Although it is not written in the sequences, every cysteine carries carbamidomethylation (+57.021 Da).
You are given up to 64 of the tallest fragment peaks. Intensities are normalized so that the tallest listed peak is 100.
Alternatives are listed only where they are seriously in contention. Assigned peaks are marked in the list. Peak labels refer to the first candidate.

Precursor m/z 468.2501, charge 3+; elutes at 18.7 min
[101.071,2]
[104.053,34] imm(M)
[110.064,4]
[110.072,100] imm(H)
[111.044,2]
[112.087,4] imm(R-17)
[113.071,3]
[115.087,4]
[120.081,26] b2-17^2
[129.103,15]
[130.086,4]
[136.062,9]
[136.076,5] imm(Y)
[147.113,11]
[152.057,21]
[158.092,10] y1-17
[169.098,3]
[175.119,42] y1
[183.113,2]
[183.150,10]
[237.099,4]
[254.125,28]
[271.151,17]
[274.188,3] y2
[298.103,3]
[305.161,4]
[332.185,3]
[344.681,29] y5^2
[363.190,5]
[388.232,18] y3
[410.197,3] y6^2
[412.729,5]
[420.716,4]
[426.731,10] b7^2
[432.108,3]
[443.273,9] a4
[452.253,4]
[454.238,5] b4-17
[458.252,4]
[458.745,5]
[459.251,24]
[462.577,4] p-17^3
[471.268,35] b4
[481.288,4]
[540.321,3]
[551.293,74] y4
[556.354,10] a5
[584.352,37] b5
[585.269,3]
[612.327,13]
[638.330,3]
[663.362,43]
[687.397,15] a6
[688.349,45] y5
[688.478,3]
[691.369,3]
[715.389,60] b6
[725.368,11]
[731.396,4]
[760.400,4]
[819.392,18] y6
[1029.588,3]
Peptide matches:
- RVNTLMHYNVR (0.98)
Matched intensity: 67%
Bonds covered: 7 of 10

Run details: In terms of species, the sample is from Homo sapiens. Conditions of this sample: run type: fraction series; strain: Hep3B; material: cells; health: hepatocellular carcinoma; method: Q Exactive, data-dependent LC-MS/MS; fraction: fraction 13. Tandem mass spectra were obtained by HCD.